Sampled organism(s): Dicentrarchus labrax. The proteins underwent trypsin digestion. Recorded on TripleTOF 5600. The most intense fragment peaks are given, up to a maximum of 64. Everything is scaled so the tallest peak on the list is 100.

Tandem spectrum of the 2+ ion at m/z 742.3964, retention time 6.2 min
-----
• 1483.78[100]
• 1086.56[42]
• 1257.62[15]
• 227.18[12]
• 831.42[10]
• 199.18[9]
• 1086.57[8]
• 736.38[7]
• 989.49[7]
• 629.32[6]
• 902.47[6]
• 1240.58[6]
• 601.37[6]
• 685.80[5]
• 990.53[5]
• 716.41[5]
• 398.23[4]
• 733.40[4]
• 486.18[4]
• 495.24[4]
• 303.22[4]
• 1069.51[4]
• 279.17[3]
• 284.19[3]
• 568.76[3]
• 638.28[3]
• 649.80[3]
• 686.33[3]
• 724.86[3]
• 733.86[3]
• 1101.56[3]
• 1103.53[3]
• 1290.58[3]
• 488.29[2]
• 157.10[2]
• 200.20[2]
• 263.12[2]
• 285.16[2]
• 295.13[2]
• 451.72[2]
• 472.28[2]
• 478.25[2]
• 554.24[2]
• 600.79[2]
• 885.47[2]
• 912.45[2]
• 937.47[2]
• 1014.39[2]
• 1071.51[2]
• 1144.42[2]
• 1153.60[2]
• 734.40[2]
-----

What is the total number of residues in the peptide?
14 residues in total.

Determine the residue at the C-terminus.
R = arginine.

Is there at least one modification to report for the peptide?
No modification to report.

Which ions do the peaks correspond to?
parent+ 1483.78, y10+ 1086.56, y12+ 1257.62, b2+ 227.18, y7+ 831.42, a2+ 199.18, y9+ 989.49, y12++ 629.32, y8+ 902.47, y12-NH3+ 1240.58, y5+ 601.37, y6+ 716.41, parent-H2O++ 733.40, int PSADD 486.18, y2+ 303.22, y10-NH3+ 1069.51, y4+ 488.29, int LGN 285.16, y11++ 600.79

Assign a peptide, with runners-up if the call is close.
1. ILGNPSADDLANKR (99%)

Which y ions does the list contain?
y2, y4, y5, y6, y7, y8, y9, y10, y11 and y12.